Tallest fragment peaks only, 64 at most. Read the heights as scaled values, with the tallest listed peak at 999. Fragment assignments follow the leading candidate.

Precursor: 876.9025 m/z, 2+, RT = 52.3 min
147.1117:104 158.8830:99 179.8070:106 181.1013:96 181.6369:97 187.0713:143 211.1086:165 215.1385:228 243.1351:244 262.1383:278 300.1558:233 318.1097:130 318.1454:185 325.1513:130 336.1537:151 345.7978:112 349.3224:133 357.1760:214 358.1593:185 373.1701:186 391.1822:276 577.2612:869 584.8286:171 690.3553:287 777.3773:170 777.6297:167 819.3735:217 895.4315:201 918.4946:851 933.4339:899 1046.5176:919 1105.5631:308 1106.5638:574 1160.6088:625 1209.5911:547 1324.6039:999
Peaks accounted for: 147.11 y1; 187.07 b2; 215.14 internal LE-28; 243.14 internal LE; 262.14 y2; 300.16 b3; 357.18 internal LNE; 358.16 internal DLE; 373.17 y3-18; 391.18 y3; 577.26 y4; 690.36 y5; 819.37 y6; 933.43 y7; 1046.52 y8; 1209.59 y9; 1324.60 y10
Rank 1: ADLEDYLNELWEDK, probability 99%
Modifications: none
Chemical formula: C78H113N17O29
Matched intensity: 60%

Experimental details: The biological material was derived from Homo sapiens. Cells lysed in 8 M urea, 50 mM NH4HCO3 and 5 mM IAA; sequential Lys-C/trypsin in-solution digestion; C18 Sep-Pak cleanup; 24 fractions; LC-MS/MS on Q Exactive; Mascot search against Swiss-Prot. The method of fragmentation was HCD.